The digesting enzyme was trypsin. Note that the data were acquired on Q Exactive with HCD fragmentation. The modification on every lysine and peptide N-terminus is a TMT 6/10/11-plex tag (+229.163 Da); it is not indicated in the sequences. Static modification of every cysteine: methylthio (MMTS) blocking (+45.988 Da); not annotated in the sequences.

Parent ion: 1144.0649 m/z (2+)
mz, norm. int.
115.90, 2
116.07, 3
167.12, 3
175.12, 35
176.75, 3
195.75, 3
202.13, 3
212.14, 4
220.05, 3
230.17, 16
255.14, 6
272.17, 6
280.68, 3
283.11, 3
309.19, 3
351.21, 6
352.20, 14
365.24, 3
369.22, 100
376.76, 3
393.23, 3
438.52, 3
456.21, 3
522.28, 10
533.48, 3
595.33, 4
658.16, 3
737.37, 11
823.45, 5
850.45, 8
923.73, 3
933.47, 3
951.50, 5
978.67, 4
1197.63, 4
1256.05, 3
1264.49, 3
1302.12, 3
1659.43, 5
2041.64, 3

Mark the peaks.
y1 175.12
y2 272.17
y3 369.22
b1 393.23
b2 522.28
b4 737.37
b5 850.45
b6 951.50
b8 1197.63
y2-NH3 255.14
y3-H2O 351.21
y3-NH3 352.20
a1 365.24
a3 595.33
cleaved tag 230.17

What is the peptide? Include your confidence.
YETNLTFVGCVGMLDPPR
Match confidence: 99%

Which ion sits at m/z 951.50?
For m/z 951.50, the assignment is b6: the first 6 residues (YETNLT), charge 1+.

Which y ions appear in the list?
y1, y2 and y3.

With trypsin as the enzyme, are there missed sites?
No missed sites.